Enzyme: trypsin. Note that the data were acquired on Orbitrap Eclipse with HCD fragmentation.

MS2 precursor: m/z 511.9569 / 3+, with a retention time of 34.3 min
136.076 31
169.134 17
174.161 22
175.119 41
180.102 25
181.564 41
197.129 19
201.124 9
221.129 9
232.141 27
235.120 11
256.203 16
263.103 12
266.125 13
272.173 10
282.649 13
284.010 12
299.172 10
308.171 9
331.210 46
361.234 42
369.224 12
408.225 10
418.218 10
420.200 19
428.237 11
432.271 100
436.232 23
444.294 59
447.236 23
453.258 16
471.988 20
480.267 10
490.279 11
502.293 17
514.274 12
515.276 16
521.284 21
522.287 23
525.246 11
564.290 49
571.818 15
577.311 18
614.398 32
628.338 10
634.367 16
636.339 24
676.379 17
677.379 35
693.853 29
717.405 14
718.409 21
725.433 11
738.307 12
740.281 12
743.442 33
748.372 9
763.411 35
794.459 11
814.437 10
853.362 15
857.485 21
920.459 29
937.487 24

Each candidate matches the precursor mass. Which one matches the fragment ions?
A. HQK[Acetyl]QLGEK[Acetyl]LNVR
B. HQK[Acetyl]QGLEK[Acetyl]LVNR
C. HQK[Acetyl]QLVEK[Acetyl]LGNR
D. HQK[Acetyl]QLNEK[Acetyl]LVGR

D, sequence HQK[Acetyl]QLNEK[Acetyl]LVGR. Per candidate, the matched b and y ions number 7 for A, 5 for B, 7 for C and 13 for D.

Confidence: fairly high
Peak identities: 175.119 [y1] | 232.141 [y2] | 331.210 [y3] | 444.294 [y4] | 614.398 [y5] | 743.442 [y6] | 857.485 [y7] | 266.125 [b2] | 436.232 [b3] | 564.290 [b4] | 282.649 [b4^2+] | 677.379 [b5] | 920.459 [b7] | 725.433 [y6-H2O] | 418.218 [b3-H2O]